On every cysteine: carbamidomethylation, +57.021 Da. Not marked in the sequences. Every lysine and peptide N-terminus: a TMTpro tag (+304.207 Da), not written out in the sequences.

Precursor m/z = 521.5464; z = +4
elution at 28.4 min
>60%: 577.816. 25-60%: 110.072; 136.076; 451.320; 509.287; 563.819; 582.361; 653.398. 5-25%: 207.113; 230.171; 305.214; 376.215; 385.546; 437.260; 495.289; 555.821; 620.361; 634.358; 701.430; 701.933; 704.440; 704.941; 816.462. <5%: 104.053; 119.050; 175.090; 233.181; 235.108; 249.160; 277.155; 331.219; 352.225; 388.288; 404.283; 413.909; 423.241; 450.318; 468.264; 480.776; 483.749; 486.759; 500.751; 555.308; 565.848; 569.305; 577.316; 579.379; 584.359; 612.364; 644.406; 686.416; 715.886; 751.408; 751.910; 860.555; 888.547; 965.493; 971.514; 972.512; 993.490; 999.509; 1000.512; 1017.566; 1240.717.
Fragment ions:
immonium M: 104.05
immonium H: 110.07
immonium Y: 136.08
int. YA-CO: 207.11
int. YA: 235.11
int. LY-CO: 249.16
int. LY: 277.16
intact tag: 305.21
b3++: 331.22
b8+++: 385.55
b1: 404.28
b9+++: 423.24
b5++: 437.26
y1: 451.32
b6++: 480.78
b7++: 509.29
b8-NH3++: 569.31
b8++: 577.82
y2: 582.36
b9++: 634.36
b3-NH3: 644.41
y3: 653.40
b10++: 715.89
b11++: 751.41
b11++ M+1: 751.91
y4: 816.46
b7: 1017.57
Best match: VTRPDSGHLYAMK (confidence 99%)
Mods: only the fixed ones
Molecular formula: C80[13C]14H153N21[15N]4O25S
Explained intensity: 70%
Backbone bonds with an ion: 10 of 12
Protein: Ribosomal protein S6 kinase alpha-1 (RPS6KA1, Q15418)
Precursor neutral mass: 2082.156 Da

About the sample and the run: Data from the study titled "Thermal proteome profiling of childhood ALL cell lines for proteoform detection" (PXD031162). Sample organism: Homo sapiens. Cells heated 3 min at 8 temperatures (41–63 °C), freeze-thaw lysis, soluble fraction digested with Lys-C/trypsin, TMTpro 16-plex labeled (two cell lines per set), HiRIEF fractionation (pI 3-10), nanoLC C18 on Q Exactive HF, DDA top5 HCD. Recorded for this sample: material: cells; health: childhood B cell precursor acute lymphoblastic leukemia; extract: soluble protein after heat treatment; fraction: 57. Peptides were produced with trypsin as the protease. Spectra were acquired by HCD fragmentation; the instrument was Q Exactive HF.